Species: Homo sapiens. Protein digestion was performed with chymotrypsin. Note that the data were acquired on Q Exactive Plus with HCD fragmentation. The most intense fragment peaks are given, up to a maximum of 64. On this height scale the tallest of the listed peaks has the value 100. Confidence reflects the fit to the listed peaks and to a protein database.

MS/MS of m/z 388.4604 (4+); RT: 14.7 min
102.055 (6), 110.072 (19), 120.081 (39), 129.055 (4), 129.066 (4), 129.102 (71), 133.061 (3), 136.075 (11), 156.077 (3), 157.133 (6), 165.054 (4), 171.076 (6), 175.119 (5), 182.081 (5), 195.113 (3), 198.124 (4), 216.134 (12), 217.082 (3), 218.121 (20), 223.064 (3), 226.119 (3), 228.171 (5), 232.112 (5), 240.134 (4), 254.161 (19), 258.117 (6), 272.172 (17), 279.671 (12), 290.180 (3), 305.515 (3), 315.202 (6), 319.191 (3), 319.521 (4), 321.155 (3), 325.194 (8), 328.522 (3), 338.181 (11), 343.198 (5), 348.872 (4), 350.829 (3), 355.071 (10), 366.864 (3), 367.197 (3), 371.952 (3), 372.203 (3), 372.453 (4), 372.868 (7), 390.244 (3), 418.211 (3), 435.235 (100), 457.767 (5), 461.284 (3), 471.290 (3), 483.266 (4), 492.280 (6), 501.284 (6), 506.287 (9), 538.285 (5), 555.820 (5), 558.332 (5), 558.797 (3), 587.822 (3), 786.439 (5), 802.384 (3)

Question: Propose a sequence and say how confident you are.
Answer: SKVKDKVESDPRY (confident)

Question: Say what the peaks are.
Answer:
* 182.081 = y_1
* 338.181 = y_2
* 435.235 = y_3
* 218.121 = y_3^2
* 216.134 = b_2
* 315.202 = b_3
* 457.767 = b_8^2
* 305.515 = b_8^3
* 501.284 = b_9^2
* 558.797 = b_10^2
* 372.868 = b_10^3
* 321.155 = y_2-NH3
* 418.211 = y_3-NH3
* 198.124 = b_2-H2O
* 492.280 = b_9-H2O^2
* 343.198 = int VKD
* 471.290 = int KVKD
* 102.055 = E immonium
* 136.075 = Y immonium

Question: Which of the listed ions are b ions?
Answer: b2, b3, b8, b9 and b10.

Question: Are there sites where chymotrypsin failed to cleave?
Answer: Zero.

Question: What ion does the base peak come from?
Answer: m/z 435.235 represents y_3, namely the last 3 residues (PRY), charge 1+.